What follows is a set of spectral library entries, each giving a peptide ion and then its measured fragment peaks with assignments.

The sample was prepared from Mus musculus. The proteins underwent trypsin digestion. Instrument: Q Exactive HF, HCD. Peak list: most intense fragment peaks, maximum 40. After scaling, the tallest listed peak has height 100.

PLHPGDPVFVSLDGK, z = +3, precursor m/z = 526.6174
1. [104.0531, 6%]
2. [110.0716, 35%] = H immonium
3. [116.0709, 20%]
4. [120.0811, 100%] = F immonium
5. [129.1024, 20%] = y1-H2O
6. [130.0861, 7%] = y1-NH3
7. [136.0759, 9%]
8. [147.1128, 16%] = y1
9. [169.1337, 16%] = internal PV-CO
10. [197.1291, 6%] = internal PV
11. [204.1343, 35%] = y2
12. [219.1492, 26%] = internal VF-CO
13. [247.1443, 14%] = internal VF
14. [270.1080, 11%] = internal PGD
15. [286.1521, 7%]
16. [309.1560, 36%] = b6^2+
17. [316.1609, 6%]
18. [319.1613, 41%] = y3
19. [348.2028, 24%] = b3
20. [357.6822, 17%] = b7^2+
21. [393.2195, 16%]
22. [407.1678, 6%] = internal HPGD
23. [432.2469, 14%] = y4
24. [501.2660, 6%] = y5-H2O
25. [502.2888, 6%]
26. [509.3497, 6%]
27. [519.2782, 67%] = y5
28. [571.2994, 19%]
29. [599.2943, 34%] = b6-H2O
30. [617.3048, 60%] = b6
31. [618.3468, 39%] = y6
32. [664.2669, 7%]
33. [704.3759, 10%]
34. [714.3593, 29%] = b7
35. [747.4005, 6%] = y7-H2O
36. [765.4157, 63%] = y7
37. [777.3528, 8%]
38. [785.4359, 8%] = a8
39. [813.4261, 40%] = b8
40. [960.4957, 14%] = b9
Reliability: very strong, 99%